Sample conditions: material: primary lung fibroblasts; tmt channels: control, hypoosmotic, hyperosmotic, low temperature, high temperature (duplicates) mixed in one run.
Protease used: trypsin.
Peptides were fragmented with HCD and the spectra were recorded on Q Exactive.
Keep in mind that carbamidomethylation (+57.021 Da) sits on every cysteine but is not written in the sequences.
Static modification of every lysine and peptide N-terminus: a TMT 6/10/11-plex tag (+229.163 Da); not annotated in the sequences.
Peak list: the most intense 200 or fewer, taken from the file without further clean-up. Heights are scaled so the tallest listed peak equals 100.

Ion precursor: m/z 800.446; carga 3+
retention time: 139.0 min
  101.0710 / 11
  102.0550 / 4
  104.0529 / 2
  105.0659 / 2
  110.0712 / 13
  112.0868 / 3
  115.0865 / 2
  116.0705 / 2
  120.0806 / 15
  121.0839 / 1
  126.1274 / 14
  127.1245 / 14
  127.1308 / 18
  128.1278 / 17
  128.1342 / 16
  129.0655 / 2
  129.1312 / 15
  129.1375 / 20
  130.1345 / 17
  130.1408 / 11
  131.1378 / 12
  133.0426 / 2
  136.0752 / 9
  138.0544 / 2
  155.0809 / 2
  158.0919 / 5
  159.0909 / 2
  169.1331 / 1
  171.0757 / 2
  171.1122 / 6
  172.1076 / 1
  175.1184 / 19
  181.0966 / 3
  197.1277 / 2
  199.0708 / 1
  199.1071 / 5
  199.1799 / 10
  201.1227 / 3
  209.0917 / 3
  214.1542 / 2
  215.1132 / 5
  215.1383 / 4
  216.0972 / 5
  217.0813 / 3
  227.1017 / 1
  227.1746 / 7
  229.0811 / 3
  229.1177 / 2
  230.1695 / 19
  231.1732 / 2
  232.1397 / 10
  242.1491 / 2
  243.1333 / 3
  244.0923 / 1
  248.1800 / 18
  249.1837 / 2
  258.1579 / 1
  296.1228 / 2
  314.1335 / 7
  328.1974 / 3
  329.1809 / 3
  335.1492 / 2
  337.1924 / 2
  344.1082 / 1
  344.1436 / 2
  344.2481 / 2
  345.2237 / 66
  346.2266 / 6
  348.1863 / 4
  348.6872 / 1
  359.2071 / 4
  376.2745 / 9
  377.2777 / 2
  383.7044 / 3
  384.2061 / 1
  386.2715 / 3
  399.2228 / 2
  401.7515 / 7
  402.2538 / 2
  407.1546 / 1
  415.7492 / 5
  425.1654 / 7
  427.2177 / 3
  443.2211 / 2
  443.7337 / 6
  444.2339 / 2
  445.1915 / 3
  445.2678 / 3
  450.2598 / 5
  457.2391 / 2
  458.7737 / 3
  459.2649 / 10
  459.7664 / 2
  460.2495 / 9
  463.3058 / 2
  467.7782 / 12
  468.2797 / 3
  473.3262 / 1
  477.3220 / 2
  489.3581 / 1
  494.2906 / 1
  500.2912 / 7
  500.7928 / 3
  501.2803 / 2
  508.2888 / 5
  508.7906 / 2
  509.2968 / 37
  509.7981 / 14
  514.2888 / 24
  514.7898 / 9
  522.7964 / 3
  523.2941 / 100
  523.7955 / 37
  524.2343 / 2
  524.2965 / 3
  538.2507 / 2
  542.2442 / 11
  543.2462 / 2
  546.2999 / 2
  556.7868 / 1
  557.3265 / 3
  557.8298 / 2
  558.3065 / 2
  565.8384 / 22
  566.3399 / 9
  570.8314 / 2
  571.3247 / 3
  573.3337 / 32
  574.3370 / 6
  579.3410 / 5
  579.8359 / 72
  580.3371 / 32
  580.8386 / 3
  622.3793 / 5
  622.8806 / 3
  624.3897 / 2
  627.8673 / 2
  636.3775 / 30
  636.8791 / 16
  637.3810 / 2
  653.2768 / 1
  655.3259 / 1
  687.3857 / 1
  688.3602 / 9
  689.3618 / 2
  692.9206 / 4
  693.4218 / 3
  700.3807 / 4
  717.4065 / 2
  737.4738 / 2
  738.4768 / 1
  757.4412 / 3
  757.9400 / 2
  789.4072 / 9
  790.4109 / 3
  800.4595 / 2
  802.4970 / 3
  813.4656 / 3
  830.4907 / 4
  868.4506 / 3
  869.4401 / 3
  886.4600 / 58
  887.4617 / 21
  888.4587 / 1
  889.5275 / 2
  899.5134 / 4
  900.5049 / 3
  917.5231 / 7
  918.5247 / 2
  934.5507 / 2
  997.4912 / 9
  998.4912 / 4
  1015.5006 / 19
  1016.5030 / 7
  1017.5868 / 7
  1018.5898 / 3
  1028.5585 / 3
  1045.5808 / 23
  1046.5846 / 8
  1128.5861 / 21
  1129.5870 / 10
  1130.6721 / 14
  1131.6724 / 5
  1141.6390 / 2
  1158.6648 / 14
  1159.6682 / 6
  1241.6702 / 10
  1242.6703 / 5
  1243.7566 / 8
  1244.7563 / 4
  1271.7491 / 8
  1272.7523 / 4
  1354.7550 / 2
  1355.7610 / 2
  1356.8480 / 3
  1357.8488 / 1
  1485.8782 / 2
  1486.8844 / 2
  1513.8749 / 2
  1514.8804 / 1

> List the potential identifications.
RETTISQLLIEPTDLDIGR
Confidence in the match: almost certain, 99%

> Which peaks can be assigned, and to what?
101.07 -> immonium Q, 102.06 -> immonium E, 112.09 -> immonium R-NH3, 126.13 -> tag reporter, 127.12 -> tag reporter, 127.13 -> tag reporter, 128.13 -> tag reporter, 128.13 -> tag reporter, 129.13 -> tag reporter, 129.14 -> tag reporter, 130.13 -> tag reporter, 130.14 -> tag reporter, 131.14 -> tag reporter, 158.09 -> y1-NH3, 171.11 -> internal IG, 175.12 -> y1, 181.10 -> internal PT-H2O, 197.13 -> internal TI-H2O, 199.07 -> internal TD-H2O, 199.11 -> internal PT, 199.18 -> internal LL-CO, 201.12 -> internal IS, 209.09 -> internal EP-H2O, 214.15 -> internal QL-CO, 215.11 -> y2-NH3, 215.14 -> internal TI, 216.10 -> internal SQ, 217.08 -> internal TD, 227.10 -> internal EP, 227.17 -> internal LL, 229.12 -> internal DL, 230.17 -> tag ion, 231.17 -> tag ion iso1, 232.14 -> y2, 242.15 -> internal QL, 243.13 -> internal IE, 258.16 -> b2^2, 296.12 -> internal PTD-H2O, 314.13 -> internal PTD, 328.20 -> y3-NH3, 329.18 -> internal ISQ, 344.14 -> internal DLD, 345.22 -> y3, 346.23 -> y3 iso1, 359.21 -> b4^2, 386.27 -> b1, 399.22 -> internal LDIG, 415.75 -> b5^2, 427.22 -> internal PTDL, 443.22 -> y4-NH3, 443.73 -> y8^2, 444.23 -> y8^2 iso1, 445.19 -> internal TDLD, 450.26 -> b6-H2O^2, 459.26 -> b6^2, 459.77 -> b6^2 iso1, 460.25 -> y4, 514.29 -> b7-H2O^2, 514.79 -> b7-H2O^2 iso1, 523.29 -> b7^2, 523.80 -> b7^2 iso1, 524.30 -> b7^2 iso2, 542.24 -> internal PTDLD, 543.25 -> internal PTDLD iso1, 570.83 -> b8-H2O^2, 571.32 -> b8-NH3^2, 573.33 -> y5, 574.34 -> y5 iso1, 579.84 -> b8^2, 580.34 -> b8^2 iso1, 580.84 -> b8^2 iso2, 627.87 -> b9-NH3^2, 636.38 -> b9^2, 636.88 -> b9^2 iso1, 637.38 -> b9^2 iso2, 655.33 -> internal PTDLDI, 688.36 -> y6, 689.36 -> y6 iso1, 692.92 -> b10^2, 693.42 -> b10^2 iso1, 700.38 -> b4-NH3, 717.41 -> b4, 757.44 -> b11^2, 757.94 -> b11^2 iso1, 789.41 -> y7, 790.41 -> y7 iso1, 802.50 -> a5, 813.47 -> b5-NH3, 830.49 -> b5, 868.45 -> y8-H2O, 869.44 -> y8-NH3, 886.46 -> y8, 887.46 -> y8 iso1, 888.46 -> y8 iso2, 889.53 -> a6, 899.51 -> b6-H2O, 917.52 -> b6, 918.52 -> b6 iso1, 997.49 -> y9-H2O, 998.49 -> y9-H2O iso1, 1015.50 -> y9, 1016.50 -> y9 iso1, 1017.59 -> a7, 1018.59 -> a7 iso1, 1028.56 -> b7-NH3, 1045.58 -> b7, 1046.58 -> b7 iso1, 1128.59 -> y10, 1129.59 -> y10 iso1, 1130.67 -> a8, 1131.67 -> a8 iso1, 1141.64 -> b8-NH3, 1158.66 -> b8, 1159.67 -> b8 iso1, 1241.67 -> y11, 1242.67 -> y11 iso1, 1243.76 -> a9, 1244.76 -> a9 iso1, 1271.75 -> b9, 1272.75 -> b9 iso1, 1354.76 -> y12, 1355.76 -> y12 iso1, 1485.88 -> a11, 1486.88 -> a11 iso1, 1513.87 -> b11, 1514.88 -> b11 iso1

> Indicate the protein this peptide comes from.
Kin of IRRE-like protein 1 (Kirrel1, Q80W68), residues 210 to 228.